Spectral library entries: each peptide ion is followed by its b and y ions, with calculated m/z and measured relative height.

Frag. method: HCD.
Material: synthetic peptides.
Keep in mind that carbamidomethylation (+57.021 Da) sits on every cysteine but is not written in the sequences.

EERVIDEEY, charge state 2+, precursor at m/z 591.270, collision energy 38
182.081=85.0 <y1>
259.092=6.0 <b2>
311.124=1.0 <y2>
415.194=24.0 <b3>
514.262=14.0 <b4>
627.346=14.0 <b5>
742.373=100.0 <b6>
871.416=44.0 <b7>
923.447=1.0 <y7>
1000.458=19.0 <b8>

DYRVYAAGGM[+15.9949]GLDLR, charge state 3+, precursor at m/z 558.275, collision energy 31
175.119=18.1 <y1>
288.203=78.7 <y2>
349.169=2.1 <b5 2+>
360.689=14.9 <y6 2+>
384.687=6.4 <b6 2+>
389.200=5.3 <y7 2+>
403.230=31.9 <y3>
417.711=5.3 <y8 2+>
420.206=3.2 <b7 2+>
435.199=5.3 <b3>
448.717=5.3 <b8 2+>
453.229=4.3 <y9 2+>
477.227=5.3 <b9 2+>
516.314=11.7 <y4>
534.267=10.6 <b4>
573.336=100.0 <y5>
697.330=18.1 <b5>
697.864=2.1 <y13 2+>
720.371=11.7 <y6>
768.367=45.8 <b6>
777.392=12.8 <y7>
779.396=1.1 <y14 2+>
834.414=25.5 <y8>
839.405=28.7 <b7>
896.426=16.0 <b8>
905.451=7.4 <y9>
953.448=35.1 <b9>
976.488=3.2 <y10>
1139.551=3.2 <y11>
1157.504=3.2 <b11>

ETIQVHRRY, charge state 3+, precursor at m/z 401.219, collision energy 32
247.645=2.0 <y3 2+>
316.175=14.0 <y4 2+>
338.182=2.0 <y2>
365.709=32.0 <y5 2+>
429.738=100.0 <y6 2+>
486.280=62.0 <y7 2+>
536.804=18.0 <y8 2+>

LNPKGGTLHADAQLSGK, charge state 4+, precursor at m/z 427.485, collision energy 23
147.113=3.0 <y1>
202.629=3.0 <y4 2+>
204.134=7.0 <y2>
228.134=18.0 <b2>
291.166=24.0 <y3>
404.250=19.0 <y4>
435.230=1.0 <b13 3+>
459.761=2.0 <b9 2+>
461.584=4.0 <y14 3+>
463.738=3.0 <y9 2+>
493.935=100.0 <y15 3+>
495.280=1.0 <b10 2+>
520.280=2.0 <y10 2+>
520.943=3.0 <b16 3+>
531.950=44.0 <y16 3+>
552.793=4.0 <b11 2+>
588.312=16.0 <b12 2+>
603.346=2.0 <y6>
627.826=18.0 <y13 2+>
652.341=19.0 <b13 2+>
668.373=1.0 <b7>
691.873=5.0 <y14 2+>
708.883=1.0 <b14 2+>
718.373=3.0 <y7>
789.410=5.0 <y8>

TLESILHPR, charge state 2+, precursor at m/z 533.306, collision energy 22
175.119=2.0 <y1>
215.139=69.0 <b2>
272.172=55.0 <y2>
344.182=22.0 <b3>
361.719=6.0 <y6 2+>
409.231=55.0 <y3>
426.240=68.0 <y7 2+>
431.214=11.0 <b4>
482.782=14.0 <y8 2+>
522.315=67.0 <y4>
544.298=15.0 <b5>
635.399=17.0 <y5>
657.382=11.0 <b6>
722.431=53.0 <y6>
794.441=35.0 <b7>
851.473=100.0 <y7>
964.557=1.0 <y8>

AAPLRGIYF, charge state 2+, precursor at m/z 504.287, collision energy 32
143.081=20.0 <b2>
166.086=71.0 <y1>
240.134=3.0 <b3>
329.150=27.0 <y2>
433.250=54.0 <y7 2+>
566.341=3.0 <b6>
655.356=10.0 <y5>
679.425=19.0 <b7>
768.440=22.0 <y6>
842.488=17.0 <b8>
865.493=100.0 <y7>
936.530=2.0 <y8>

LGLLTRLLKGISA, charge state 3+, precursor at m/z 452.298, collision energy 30
171.113=16.0 <b2>
177.087=10.0 <y2>
284.197=5.0 <b3>
429.282=4.0 <y8 2+>
475.287=4.0 <y5>
479.806=18.0 <y9 2+>
533.361=8.0 <b10 2+>
536.348=36.0 <y10 2+>
592.890=24.0 <y11 2+>
621.401=100.0 <y12 2+>
654.430=3.0 <b6>
767.514=11.0 <b7>
857.557=2.0 <y8>
958.604=7.0 <y9>